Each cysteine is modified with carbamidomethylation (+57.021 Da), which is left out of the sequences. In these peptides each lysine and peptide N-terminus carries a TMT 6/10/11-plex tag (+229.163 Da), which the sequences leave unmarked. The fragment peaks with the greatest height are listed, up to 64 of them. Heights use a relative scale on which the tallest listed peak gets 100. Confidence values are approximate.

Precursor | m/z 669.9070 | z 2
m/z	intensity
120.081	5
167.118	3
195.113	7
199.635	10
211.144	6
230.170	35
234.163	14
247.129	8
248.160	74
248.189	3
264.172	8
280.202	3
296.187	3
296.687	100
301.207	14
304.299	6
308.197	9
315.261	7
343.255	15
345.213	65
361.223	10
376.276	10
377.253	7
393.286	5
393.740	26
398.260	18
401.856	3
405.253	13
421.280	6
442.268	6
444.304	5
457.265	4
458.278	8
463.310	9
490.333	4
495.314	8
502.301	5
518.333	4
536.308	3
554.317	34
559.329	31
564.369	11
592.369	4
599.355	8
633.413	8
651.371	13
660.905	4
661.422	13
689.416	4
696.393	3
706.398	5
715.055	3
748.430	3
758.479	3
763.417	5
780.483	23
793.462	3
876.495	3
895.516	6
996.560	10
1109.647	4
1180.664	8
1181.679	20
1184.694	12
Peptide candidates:
* LTDFGLSK (55%)
* ITDFGLSK (40%)
Assignments under the best match: 120.08 [immonium F]; 230.17 [whole tag]; 315.26 [a1+]; 343.26 [b1+]; 376.28 [y1+]; 444.30 [b2+]; 463.31 [y2+]; 559.33 [b3+]; 633.41 [y4+]; 660.91 [prec-H2O++]; 706.40 [b4+]; 763.42 [b5+]; 780.48 [y5+]; 876.50 [b6+]; 895.52 [y6+]; 996.56 [y7+]

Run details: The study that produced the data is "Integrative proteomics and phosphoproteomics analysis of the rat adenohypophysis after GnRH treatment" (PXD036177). Organism of origin: Rattus norvegicus. The study asks how gonadotropin-releasing hormone (GnRH) stimulation changes protein abundance and protein phosphorylation in the rat adenohypophysis, in relation to FSH synthesis and secretion. Male rats received a GnRH analog (gonadorelin) or served as negative controls, three pooled replicates per group. Samples were TMT-labelled, combined, fractionated by high-pH HPLC and analysed for the proteome and an IMAC-enriched phosphoproteome. Experimental condition: material: adenohypophysis; multiplexed conditions: negative control and GnRH (gonadorelin) treated. Protease used: trypsin. The instrument was Q Exactive HF, and the fragmentation method was HCD.